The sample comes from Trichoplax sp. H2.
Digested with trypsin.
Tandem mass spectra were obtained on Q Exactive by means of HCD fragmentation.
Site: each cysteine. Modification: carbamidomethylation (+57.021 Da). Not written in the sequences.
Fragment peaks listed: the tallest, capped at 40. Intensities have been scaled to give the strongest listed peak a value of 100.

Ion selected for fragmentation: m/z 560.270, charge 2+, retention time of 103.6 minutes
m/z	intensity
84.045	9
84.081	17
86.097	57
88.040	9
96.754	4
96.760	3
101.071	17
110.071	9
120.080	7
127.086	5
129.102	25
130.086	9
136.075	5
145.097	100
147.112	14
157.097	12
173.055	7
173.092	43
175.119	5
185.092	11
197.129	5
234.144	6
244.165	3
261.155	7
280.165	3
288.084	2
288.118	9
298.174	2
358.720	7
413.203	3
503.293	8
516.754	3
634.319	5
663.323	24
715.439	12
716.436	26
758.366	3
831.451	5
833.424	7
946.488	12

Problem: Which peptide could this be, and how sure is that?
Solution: SPLDLM(+15.99)ADNK, probability 0.99

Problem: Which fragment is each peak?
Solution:
ion	m/z
y1	147.112
y2	261.155
y9²⁺	516.754
b2	185.092
b3	298.174
b4	413.203
y1-H2O	129.102
y1-NH3	130.086
y7-CH4SO	758.366
b3-H2O	280.165
a2	157.097
immonium K-NH3	84.081
immonium L/I	86.097
immonium D	88.040

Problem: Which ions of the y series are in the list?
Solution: y1, y2 and y9.